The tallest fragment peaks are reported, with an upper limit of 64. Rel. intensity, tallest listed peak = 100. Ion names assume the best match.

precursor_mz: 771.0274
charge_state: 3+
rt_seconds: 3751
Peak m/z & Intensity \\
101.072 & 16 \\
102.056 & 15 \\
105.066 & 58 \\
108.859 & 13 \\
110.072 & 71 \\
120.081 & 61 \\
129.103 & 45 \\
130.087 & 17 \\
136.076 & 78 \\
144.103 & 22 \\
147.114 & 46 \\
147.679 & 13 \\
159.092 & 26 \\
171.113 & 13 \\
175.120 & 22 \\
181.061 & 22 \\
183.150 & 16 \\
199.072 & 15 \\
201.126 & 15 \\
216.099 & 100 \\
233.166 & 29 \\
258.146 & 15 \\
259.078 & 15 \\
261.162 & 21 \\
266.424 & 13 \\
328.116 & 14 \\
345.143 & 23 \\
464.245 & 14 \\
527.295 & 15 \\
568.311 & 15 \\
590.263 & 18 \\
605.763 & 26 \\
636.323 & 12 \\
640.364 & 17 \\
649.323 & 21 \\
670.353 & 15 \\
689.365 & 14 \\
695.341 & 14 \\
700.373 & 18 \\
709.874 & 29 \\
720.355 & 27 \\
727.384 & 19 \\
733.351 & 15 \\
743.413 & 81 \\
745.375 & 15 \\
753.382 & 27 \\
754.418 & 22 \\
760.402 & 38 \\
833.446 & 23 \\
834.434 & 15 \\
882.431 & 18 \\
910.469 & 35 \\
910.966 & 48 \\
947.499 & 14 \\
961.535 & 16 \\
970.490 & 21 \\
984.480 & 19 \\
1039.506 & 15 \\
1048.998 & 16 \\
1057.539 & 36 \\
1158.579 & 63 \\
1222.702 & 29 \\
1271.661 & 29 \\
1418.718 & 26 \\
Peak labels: 147.114 (y1 +K); 464.245 (y4 +TSE); 649.323 (y6 +NA); 720.355 (y7 +A); 833.446 (y8 +L); 970.490 (y9 +H); 1057.539 (y10 +S); 1158.579 (y11 +T); 1271.661 (y12 +I); 636.323 (y12^2); 1418.718 (y13 +F); 709.874 (y13^2); 760.402 (y14^2 +T); 910.469 (y17^2 +GGW); 216.099 (b2 +SQ); 345.143 (b3 +E); 129.103 (y1-18); 130.087 (y1-17); 258.146 (y2-18); 1039.506 (y10-18); 199.072 (b2-17); 328.116 (b3-17); 233.166 (internal FI-28); 261.162 (internal FI); 101.072 (imm. Q); 102.056 (imm. E); 110.072 (imm. H); 120.081 (imm. F); 159.092 (imm. W); 910.966 (y17^2 13C)
Leading candidate: SQEM(+15.99)GGWTFITSHLANATSEK
Chance of being right: 99%
Molecular formula: C99H151N27O35S | Precursor error: +0.7 ppm | Share of listed intensity explained: 56% | Cleavages seen: 14 of 20 | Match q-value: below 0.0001 | From protein: rRNA methyltransferase 1, mitochondrial (MRM1, P25270) | Position in protein: 310-330 | Taxon: Saccharomyces cerevisiae | Precursor neutral mass: 2310.060 Da

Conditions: The biological material was derived from Saccharomyces cerevisiae. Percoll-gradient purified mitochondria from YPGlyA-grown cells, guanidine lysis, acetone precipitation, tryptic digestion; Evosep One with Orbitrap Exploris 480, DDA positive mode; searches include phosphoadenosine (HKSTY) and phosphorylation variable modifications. Conditions of this sample: material: mitochondria; genotype: wild type; method: Orbitrap Exploris 480, DDA positive mode. Protein cleavage by trypsin. Spectra were acquired by HCD fragmentation.